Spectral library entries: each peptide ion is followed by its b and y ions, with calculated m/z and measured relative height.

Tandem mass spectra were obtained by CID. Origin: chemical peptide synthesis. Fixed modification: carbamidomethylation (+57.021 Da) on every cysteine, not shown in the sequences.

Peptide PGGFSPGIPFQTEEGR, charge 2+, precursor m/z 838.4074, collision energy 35
359.171(3) (b4), 361.183(1) (y3), 446.203(8) (b5), 591.273(3) (y5), 600.278(2) (b7), 615.809(4) (y11++)
659.325(2) (y12++), 713.362(25) (b8), 719.332(2) (y6), 866.400(1) (y7), 963.453(100) (y8), 1076.537(3) (y9)
1085.542(1) (b11), 1133.559(4) (y10), 1230.611(40) (y11), 1317.643(9) (y12), 1444.674(1) (b14)

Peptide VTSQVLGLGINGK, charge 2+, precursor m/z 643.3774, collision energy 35
201.123(11) (b2), 288.155(5) (b3), 301.187(13) (y6++), 318.177(18) (y3), 416.214(21) (b4), 431.261(13) (y4)
435.774(3) (y9++), 488.283(37) (y5), 499.803(8) (y10++), 515.282(39) (b5), 543.319(39) (y11++), 593.843(32) (y12++)
601.367(18) (y6), 628.366(61) (b6), 658.388(97) (y7), 685.388(13) (b7), 771.472(100) (y8), 798.472(18) (b8)
855.493(18) (b9), 870.541(58) (y9), 968.578(18) (b10), 998.599(8) (y10), 1082.620(11) (b11), 1085.631(24) (y11)
1139.642(8) (b12), 1186.679(3) (y12)

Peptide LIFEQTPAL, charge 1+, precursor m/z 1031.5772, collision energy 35
300.192(2) (y3), 401.239(4) (y4), 503.286(3) (b4), 529.298(3) (y5), 631.345(8) (b5), 658.341(1) (y6)
732.393(100) (b6), 805.409(11) (y7), 829.445(2) (b7), 900.483(18) (b8)

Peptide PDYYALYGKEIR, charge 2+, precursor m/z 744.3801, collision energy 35
213.087(4) (b2), 288.203(39) (y2), 376.150(22) (b3), 417.246(12) (y3), 439.758(1) (y7++), 475.277(3) (y8++)
539.214(10) (b4), 545.341(9) (y4), 556.809(4) (y9++), 602.362(69) (y5), 610.251(18) (b5), 638.340(100) (y10++)
657.324(2) (b11++), 695.854(21) (y11++), 723.335(32) (b6), 765.425(81) (y6), 878.509(54) (y7), 886.398(13) (b7)
943.420(3) (b8), 949.547(60) (y8), 1071.515(6) (b9), 1112.610(23) (y9), 1200.557(34) (b10), 1275.673(8) (y10)
1313.641(8) (b11), 1390.700(2) (y11)

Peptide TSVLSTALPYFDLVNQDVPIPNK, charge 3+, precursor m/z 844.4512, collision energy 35
261.156(2) (y2), 288.155(4) (b3), 358.208(94) (y3), 401.239(4) (b4), 455.753(2) (y8++), 471.293(2) (y4)
488.271(5) (b5), 512.775(2) (y9++), 562.309(1) (y10++), 568.345(100) (y5), 589.319(3) (b6), 618.851(1) (y11++)
660.356(15) (b7), 667.414(12) (y6), 676.364(3) (y12++), 773.440(71) (b8), 782.441(16) (y7), 831.430(3) (y14++)
870.493(18) (b9), 879.957(66) (y15++), 910.499(7) (y8), 936.499(19) (y16++), 972.017(4) (y17++), 1022.541(16) (y18++)
1024.542(13) (y9), 1033.556(5) (b10), 1066.057(20) (y19++), 1122.599(17) (y20++), 1123.611(10) (y10), 1172.133(1) (y21++)
1180.625(4) (b11), 1215.649(3) (y22++), 1295.652(3) (b12), 1408.736(3) (b13), 1507.804(6) (b14), 1864.933(2) (b17)
1964.001(8) (b18)

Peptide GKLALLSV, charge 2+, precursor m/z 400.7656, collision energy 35
118.086(5) (y1), 186.124(14) (b2), 205.118(70) (y2), 242.168(3) (b5++), 298.710(3) (b6++), 299.208(5) (b3)
318.202(54) (y3), 342.226(14) (b7++), 370.245(51) (b4), 372.255(20) (y7++), 431.286(43) (y4), 483.329(69) (b5)
502.324(7) (y5), 596.413(100) (b6), 615.408(20) (y6), 683.445(34) (b7)

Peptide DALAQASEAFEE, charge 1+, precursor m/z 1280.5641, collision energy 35
499.251(2) (b5), 570.288(8) (b6), 657.320(5) (b7), 711.283(9) (y6), 782.320(8) (y7), 786.363(16) (b8)
857.400(54) (b9), 910.379(11) (y8), 981.416(10) (y9), 1004.468(83) (b10), 1094.500(5) (y10), 1133.511(100) (b11)
1165.537(1) (y11)

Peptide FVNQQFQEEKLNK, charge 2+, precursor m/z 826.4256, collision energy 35
261.156(17) (y2), 361.187(5) (b3), 374.240(39) (y3), 380.714(10) (y6++), 444.743(10) (y7++), 489.246(15) (b4)
502.335(5) (y4), 518.277(12) (y8++), 582.306(37) (y9++), 617.304(12) (b5), 631.377(22) (y5), 646.336(12) (y10++)
696.351(5) (b11++), 703.357(100) (y11++), 753.373(24) (b12++), 760.420(32) (y6), 764.373(32) (b6), 888.479(17) (y7)
892.431(29) (b7), 1021.474(15) (b8), 1035.547(56) (y8), 1150.516(12) (b9), 1163.605(22) (y9), 1278.611(10) (b10)
1291.664(20) (y10), 1391.695(29) (b11), 1405.707(12) (y11), 1504.775(2) (y12)

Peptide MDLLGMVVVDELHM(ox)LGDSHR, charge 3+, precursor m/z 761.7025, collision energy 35
247.075(5) (b2), 312.178(1) (y2), 342.675(2) (y6++), 360.159(14) (b3), 399.210(4) (y3), 473.243(6) (b4)
514.237(1) (y4), 530.264(3) (b5), 541.264(1) (y9++), 571.258(2) (y5), 605.785(2) (y10++), 661.305(4) (b6)
663.299(7) (y11++), 684.342(2) (y6), 712.833(7) (y12++), 726.865(2) (b13++), 811.901(11) (y14++), 831.378(2) (y7)
856.925(1) (b15++), 859.442(2) (b8), 877.422(7) (y15++), 885.435(1) (b16++), 905.932(100) (y16++), 942.949(2) (b17++)
958.510(3) (b9), 962.474(32) (y17++), 968.437(2) (y8), 1019.016(10) (y18++), 1054.994(8) (b19++), 1076.530(13) (y19++)

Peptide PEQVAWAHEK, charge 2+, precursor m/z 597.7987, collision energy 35
227.103(28) (b2), 276.155(8) (y2), 355.161(58) (b3), 371.188(2) (y6++), 413.214(19) (y3), 454.230(31) (b4)
460.225(3) (b8++), 484.251(52) (y4), 524.746(17) (b9++), 525.267(31) (b5), 549.272(13) (y9++), 670.331(63) (y5)
711.346(21) (b6), 741.368(100) (y6), 782.383(10) (b7), 840.436(57) (y7), 919.442(20) (b8), 968.495(64) (y8)
1048.485(14) (b9), 1097.537(10) (y9)